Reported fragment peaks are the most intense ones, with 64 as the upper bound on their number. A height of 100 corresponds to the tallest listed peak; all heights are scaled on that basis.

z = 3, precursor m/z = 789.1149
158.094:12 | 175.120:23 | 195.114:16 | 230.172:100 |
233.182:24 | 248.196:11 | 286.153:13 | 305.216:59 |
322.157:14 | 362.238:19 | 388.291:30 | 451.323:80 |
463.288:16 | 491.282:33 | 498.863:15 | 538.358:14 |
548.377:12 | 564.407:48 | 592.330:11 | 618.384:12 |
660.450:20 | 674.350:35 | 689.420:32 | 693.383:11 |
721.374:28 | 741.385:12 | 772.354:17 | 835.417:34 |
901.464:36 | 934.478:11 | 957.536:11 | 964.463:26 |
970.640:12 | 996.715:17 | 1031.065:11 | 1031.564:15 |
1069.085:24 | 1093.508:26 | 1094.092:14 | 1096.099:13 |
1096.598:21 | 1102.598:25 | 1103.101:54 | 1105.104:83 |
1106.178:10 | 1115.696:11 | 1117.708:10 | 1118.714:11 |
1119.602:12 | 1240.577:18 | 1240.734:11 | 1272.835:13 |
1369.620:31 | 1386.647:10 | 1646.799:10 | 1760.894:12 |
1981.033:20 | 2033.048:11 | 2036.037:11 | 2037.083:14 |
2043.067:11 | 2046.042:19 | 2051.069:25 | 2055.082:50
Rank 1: (tmtpro)-GETENEEFEK(tmtpro)LK(tmtpro) [confident, 99%]
Modified residues: a TMTpro tag on the N-terminus, a TMTpro tag on K10 and a TMTpro tag on K12; Molecular formula: C86[13C]21H172N18[15N]6O34; Precursor mass error: +9.9 ppm; Matched intensity: 36%; Bonds covered: 11 of 11; From protein: Caldesmon 1 (Cald1, E9QA15); Protein positions: 520-531; Precursor neutral mass: 2364.323 Da; Order taken from the database: none
Fragment assignments: 451.32 is y(1)+ | 305.22 is cleaved tag | 564.41 is y(2)+ | 901.46 is b(10)++ | 835.42 is b(5)+ | 491.28 is b(2)+ | 1369.62 is b(9)+ | 721.37 is b(4)+ | 964.46 is b(6)+ | 1093.51 is b(7)+ | 362.24 is b(1)+ | 1240.58 is b(8)+ | 996.72 is y(3)+ | 463.29 is a(2)+ | 498.86 is y(3)++ | 1272.84 is y(5)+ | 693.38 is a(4)+ | 592.33 is b(3)+

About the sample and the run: The biological material was derived from Mus musculus. Conditions of this sample: run type: fraction series; material: cerebellum; fraction: 54. The protein sample was treated with trypsin for digestion. Recorded with HCD fragmentation (instrument: Orbitrap Exploris 480).